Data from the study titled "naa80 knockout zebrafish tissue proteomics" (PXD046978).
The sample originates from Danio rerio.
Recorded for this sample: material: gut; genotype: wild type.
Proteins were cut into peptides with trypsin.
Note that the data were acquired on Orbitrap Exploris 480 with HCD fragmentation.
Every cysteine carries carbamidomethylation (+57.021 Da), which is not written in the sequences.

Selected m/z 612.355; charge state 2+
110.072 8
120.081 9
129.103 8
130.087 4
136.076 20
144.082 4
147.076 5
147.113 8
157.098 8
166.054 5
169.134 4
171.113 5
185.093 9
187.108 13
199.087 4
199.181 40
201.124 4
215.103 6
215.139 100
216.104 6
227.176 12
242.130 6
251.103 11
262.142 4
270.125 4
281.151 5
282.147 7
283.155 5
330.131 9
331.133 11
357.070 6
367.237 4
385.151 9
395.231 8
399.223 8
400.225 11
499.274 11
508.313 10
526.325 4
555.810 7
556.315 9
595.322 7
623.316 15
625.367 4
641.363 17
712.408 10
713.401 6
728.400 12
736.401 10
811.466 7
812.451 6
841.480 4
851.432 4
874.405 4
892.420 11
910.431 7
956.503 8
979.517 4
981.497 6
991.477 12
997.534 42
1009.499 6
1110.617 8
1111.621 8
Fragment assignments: 147.113: y1 +K | 262.142: y2 +D | 625.367: y5 +HII | 712.408: y6 +S | 811.466: y7 +V | 997.534: y9 +GE | 499.274: y9²⁺ | 1110.617: y10 +L | 555.810: y10²⁺ | 227.176: b2 +IL | 736.401: b7 | 129.103: y1-H2O | 130.087: y1-NH3 | 979.517: y9-H2O | 395.231: b4-H2O | 199.181: a2 | 399.223: internal LGEV | 110.072: Imm-H | 556.315: y10²⁺ 13C | 1111.621: y10 13C
Peptide candidates:
1. ILGEVSHIIDK (confident)
Mods: none
Calculated monoisotopic mass: 1222.6921 Da
Bond coverage: 8 of 10
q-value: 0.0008
From protein: Cytochrome P450 2X9 (cyp2x9, Q05AL5)
Residues: 144-154
Protein's organism: Danio rerio
Precursor neutral mass: 1222.695 Da
Order not fixed by the main ion series: G3-E4